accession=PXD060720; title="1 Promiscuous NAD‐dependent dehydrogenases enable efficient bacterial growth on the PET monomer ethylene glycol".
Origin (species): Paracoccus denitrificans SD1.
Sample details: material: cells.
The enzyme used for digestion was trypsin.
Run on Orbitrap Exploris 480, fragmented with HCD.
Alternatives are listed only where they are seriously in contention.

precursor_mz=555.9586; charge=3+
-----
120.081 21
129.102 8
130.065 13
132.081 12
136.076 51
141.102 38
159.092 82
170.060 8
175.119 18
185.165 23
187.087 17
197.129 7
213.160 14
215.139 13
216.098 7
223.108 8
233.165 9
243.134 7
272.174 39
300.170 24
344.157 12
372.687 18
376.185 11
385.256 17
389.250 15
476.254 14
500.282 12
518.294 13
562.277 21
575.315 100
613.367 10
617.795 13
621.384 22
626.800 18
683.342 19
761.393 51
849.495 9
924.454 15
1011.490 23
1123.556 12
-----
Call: VLSQQVSYWGETLR, very high
Modifications: none; Elemental formula: C75H116N20O23; Calculated mass: 1664.8522 Da; Error: +1.0 ppm; Taxon: Paracoccus denitrificans; Neutral mass: 1664.854 Da; Order taken from the database: V1-L2, S3-V6, T12-L13
What each peak is:
-----
120.081 21 none
129.102 8 none
130.065 13 none
132.081 12 none
136.076 51 imm(Y)
141.102 38 none
159.092 82 imm(W)
170.060 8 none
175.119 18 y1
185.165 23 a2
187.087 17 none
197.129 7 internal TL-H2O
213.160 14 b2
215.139 13 internal TL
216.098 7 internal SQ
223.108 8 none
233.165 9 none
243.134 7 none
272.174 39 none
300.170 24 none
344.157 12 internal SQQ
372.687 18 y6-NH3++
376.185 11 none
385.256 17 none
389.250 15 y3
476.254 14 none
500.282 12 y4-H2O
518.294 13 y4
562.277 21 none
575.315 100 y5
613.367 10 none
617.795 13 none
621.384 22 none
626.800 18 none
683.342 19 none
761.393 51 y6
849.495 9 none
924.454 15 y7
1011.490 23 y8
1123.556 12 none
-----